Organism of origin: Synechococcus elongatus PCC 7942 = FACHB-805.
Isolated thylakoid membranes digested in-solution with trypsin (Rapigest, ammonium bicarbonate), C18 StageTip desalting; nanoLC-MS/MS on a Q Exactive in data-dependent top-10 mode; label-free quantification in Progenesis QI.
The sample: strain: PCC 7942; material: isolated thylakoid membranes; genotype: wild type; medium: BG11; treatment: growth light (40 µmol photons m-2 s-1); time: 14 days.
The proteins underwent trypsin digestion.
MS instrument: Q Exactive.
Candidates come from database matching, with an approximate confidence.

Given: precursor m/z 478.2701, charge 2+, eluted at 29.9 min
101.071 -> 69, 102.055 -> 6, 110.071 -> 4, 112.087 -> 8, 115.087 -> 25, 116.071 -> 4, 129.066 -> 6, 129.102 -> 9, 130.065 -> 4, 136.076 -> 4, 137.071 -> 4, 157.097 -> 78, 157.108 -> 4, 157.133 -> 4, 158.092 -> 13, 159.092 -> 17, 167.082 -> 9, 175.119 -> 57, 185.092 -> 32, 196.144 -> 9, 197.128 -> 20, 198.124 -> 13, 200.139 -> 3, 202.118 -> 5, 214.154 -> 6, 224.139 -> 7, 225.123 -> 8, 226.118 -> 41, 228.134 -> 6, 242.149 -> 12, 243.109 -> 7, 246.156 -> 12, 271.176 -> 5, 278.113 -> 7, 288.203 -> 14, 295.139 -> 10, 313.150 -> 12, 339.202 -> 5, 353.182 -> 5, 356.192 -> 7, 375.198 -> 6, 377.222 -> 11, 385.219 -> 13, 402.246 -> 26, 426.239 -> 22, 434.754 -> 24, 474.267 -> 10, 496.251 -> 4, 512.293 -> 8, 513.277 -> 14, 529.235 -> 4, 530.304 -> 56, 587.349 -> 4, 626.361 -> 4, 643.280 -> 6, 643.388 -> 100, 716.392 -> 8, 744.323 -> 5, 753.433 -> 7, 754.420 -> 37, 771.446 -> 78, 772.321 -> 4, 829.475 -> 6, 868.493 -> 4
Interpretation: SPQIGGAGIR
Confidence: favoured, 75%
Annotation:
101.071 -> 69 (immonium Q), 102.055 -> 6 (unassigned), 110.071 -> 4 (unassigned), 112.087 -> 8 (immonium R-NH3), 115.087 -> 25 (unassigned), 116.071 -> 4 (unassigned), 129.066 -> 6 (int. GA), 129.102 -> 9 (unassigned), 130.065 -> 4 (unassigned), 136.076 -> 4 (unassigned), 137.071 -> 4 (unassigned), 157.097 -> 78 (a2), 157.108 -> 4 (y1-H2O), 157.133 -> 4 (unassigned), 158.092 -> 13 (y1-NH3), 159.092 -> 17 (unassigned), 167.082 -> 9 (b2-H2O), 175.119 -> 57 (y1), 185.092 -> 32 (b2), 196.144 -> 9 (unassigned), 197.128 -> 20 (unassigned), 198.124 -> 13 (int. PQ-CO), 200.139 -> 3 (unassigned), 202.118 -> 5 (unassigned), 214.154 -> 6 (int. QI-CO), 224.139 -> 7 (unassigned), 225.123 -> 8 (unassigned), 226.118 -> 41 (int. PQ), 228.134 -> 6 (int. IGG), 242.149 -> 12 (int. QI), 243.109 -> 7 (int. GGAG), 246.156 -> 12 (unassigned), 271.176 -> 5 (y2-NH3), 278.113 -> 7 (unassigned), 288.203 -> 14 (y2), 295.139 -> 10 (b3-H2O), 313.150 -> 12 (b3), 339.202 -> 5 (int. PQI), 353.182 -> 5 (unassigned), 356.192 -> 7 (int. QIGG), 375.198 -> 6 (unassigned), 377.222 -> 11 (unassigned), 385.219 -> 13 (unassigned), 402.246 -> 26 (unassigned), 426.239 -> 22 (unassigned), 434.754 -> 24 (y9 2+), 474.267 -> 10 (unassigned), 496.251 -> 4 (unassigned), 512.293 -> 8 (unassigned), 513.277 -> 14 (y6-NH3), 529.235 -> 4 (unassigned), 530.304 -> 56 (y6), 587.349 -> 4 (unassigned), 626.361 -> 4 (y7-NH3), 643.280 -> 6 (unassigned), 643.388 -> 100 (y7), 716.392 -> 8 (unassigned), 744.323 -> 5 (unassigned), 753.433 -> 7 (unassigned), 754.420 -> 37 (y8-NH3), 771.446 -> 78 (y8), 772.321 -> 4 (unassigned), 829.475 -> 6 (unassigned), 868.493 -> 4 (y9)